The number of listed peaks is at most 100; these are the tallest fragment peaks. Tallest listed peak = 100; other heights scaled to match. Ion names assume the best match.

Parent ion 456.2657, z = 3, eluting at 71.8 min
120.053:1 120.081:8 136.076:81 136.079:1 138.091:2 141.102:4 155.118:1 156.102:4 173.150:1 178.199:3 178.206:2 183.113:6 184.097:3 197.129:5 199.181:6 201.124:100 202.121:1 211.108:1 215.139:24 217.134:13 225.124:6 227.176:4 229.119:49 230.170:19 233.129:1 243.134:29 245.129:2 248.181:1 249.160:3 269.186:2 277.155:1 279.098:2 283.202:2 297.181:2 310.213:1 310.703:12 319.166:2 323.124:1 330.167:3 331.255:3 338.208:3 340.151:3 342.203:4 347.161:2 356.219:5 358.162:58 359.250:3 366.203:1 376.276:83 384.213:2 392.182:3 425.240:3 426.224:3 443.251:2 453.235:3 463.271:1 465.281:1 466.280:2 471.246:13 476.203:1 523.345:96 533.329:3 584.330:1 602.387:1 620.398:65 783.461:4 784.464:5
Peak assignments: [(376.276, "y1 +K[TMT6plex]"), (523.345, "y2 +F"), (620.398, "y3 +P"), (310.703, "y3^2"), (783.461, "y4 +Y"), (229.119, "b2 +DL"), (358.162, "b3 +E"), (471.246, "b4 +L"), (584.330, "b5 +L"), (359.250, "y1-NH3"), (602.387, "y3-H2O"), (211.108, "b2-H2O"), (340.151, "b3-H2O"), (453.235, "b4-H2O"), (201.124, "a2"), (330.167, "a3"), (443.251, "a4"), (199.181, "internal LL-CO"), (215.139, "internal LE-CO"), (217.134, "internal PF-CO"), (225.124, "internal LE-H2O"), (227.176, "internal LL"), (243.134, "internal LE"), (245.129, "internal PF"), (249.160, "internal LY-CO"), (277.155, "internal LY"), (338.208, "internal LEL-H2O"), (356.219, "internal LEL"), (120.081, "Imm-F"), (136.076, "Imm-Y"), (230.170, "cleaved tag")]
Likeliest peptide: DLELLYPFK[TMT6plex]
Certainty: confident, 99%
Runners-up: -
PTMs: a TMT 6/10/11-plex tag on K9
Chemical formula: C64[13C]4H104N11[15N]O17
Matched intensity: 90%
Bonds covered: 7 of 8
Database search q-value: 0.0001
Protein: Epoxide hydrolase 1 (Ephx1, Q9D379)
Protein positions: 278-286
Species: Mus musculus
Observed mass: 1365.775 Da
Order taken from the database: D1-L2

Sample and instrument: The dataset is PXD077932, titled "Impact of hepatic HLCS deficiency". The sample originates from Mus musculus. Sample conditions: run type: fraction series; material: liver; genotype: Hlcs floxed; time: 24 h fasted; tmt mix: eGFP-injected control and iCre-injected Hlcs liver knockout; fraction: 4. Digested with trypsin. Instrument: Orbitrap Fusion Lumos, HCD.